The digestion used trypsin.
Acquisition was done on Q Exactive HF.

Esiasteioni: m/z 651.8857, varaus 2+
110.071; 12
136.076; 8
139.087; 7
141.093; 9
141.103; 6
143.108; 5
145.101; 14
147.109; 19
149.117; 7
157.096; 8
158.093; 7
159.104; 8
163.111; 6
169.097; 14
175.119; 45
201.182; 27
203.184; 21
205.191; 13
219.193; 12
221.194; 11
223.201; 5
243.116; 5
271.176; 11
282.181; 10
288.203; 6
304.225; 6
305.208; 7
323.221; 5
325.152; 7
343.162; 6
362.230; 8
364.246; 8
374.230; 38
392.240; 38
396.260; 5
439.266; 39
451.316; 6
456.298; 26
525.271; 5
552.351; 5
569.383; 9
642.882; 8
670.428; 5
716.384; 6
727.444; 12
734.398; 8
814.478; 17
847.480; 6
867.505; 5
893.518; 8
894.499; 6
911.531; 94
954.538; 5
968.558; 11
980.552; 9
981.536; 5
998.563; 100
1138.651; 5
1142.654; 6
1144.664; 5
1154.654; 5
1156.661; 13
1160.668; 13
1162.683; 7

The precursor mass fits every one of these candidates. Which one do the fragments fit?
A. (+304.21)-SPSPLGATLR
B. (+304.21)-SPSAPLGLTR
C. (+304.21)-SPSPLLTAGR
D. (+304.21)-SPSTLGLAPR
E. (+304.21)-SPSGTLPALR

(+304.21)-SPSGTLPALR, labeled E. Matched fragment ions of the b and y series: 6 for A, 5 for B, 5 for C, 7 for D and 11 for E.

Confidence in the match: 0.99
Annotation:
911.531	y9
175.119	y1
439.266	y4-NH3
392.240	b1
456.298	y4
814.478	y8
169.097	int PA
727.444	y7
271.176	y2-NH3
282.181	int LPA
569.383	y5
364.246	a1
893.518	y9-H2O
734.398	b5
642.882	parent-H2O++
158.093	y1-NH3
343.162	int PSGT
141.103	int PA-CO
716.384	b5-H2O
847.480	b6
894.499	y9-NH3
288.203	y2
552.351	y5-NH3
670.428	y6